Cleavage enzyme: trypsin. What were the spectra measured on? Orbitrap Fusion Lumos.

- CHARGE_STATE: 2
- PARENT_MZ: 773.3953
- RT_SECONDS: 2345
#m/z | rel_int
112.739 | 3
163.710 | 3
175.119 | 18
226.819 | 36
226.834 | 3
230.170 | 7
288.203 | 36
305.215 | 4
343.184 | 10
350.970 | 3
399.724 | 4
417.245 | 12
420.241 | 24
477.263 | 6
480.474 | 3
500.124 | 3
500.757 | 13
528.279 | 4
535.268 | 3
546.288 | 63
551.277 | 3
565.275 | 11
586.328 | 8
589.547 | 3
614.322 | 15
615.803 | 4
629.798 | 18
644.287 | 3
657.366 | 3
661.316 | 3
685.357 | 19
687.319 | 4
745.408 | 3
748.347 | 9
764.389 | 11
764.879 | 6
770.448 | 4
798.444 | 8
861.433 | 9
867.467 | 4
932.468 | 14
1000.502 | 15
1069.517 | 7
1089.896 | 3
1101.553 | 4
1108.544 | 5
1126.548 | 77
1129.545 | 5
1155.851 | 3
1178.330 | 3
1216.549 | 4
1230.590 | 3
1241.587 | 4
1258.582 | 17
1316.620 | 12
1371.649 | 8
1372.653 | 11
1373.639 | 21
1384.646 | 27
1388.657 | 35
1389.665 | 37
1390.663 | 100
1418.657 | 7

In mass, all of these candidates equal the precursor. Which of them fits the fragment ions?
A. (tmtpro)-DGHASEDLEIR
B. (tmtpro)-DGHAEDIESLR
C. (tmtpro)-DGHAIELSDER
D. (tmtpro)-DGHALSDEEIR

The answer is D.

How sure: almost certain
Assigned peaks:
* 175.119 = y1
* 288.203 = y2
* 417.245 = y3
* 546.288 = y4
* 661.316 = y5
* 748.347 = y6
* 861.433 = y7
* 932.468 = y8
* 1069.517 = y9
* 535.268 = y9^2+
* 1126.548 = y10
* 420.241 = b1
* 477.263 = b2
* 614.322 = b3
* 685.357 = b4
* 798.444 = b5
* 399.724 = b5^2+
* 1000.502 = b7
* 500.757 = b7^2+
* 1129.545 = b8
* 565.275 = b8^2+
* 1258.582 = b9
* 629.798 = b9^2+
* 528.279 = y4-H2O
* 644.287 = y5-NH3
* 1108.544 = y10-H2O
* 867.467 = b6-H2O
* 586.328 = a3
* 657.366 = a4
* 770.448 = a5
* 1101.553 = a8
* 1230.590 = a9
* 764.389 = prec-H2O^2+
* 764.879 = prec-NH3^2+
* 305.215 = intact tag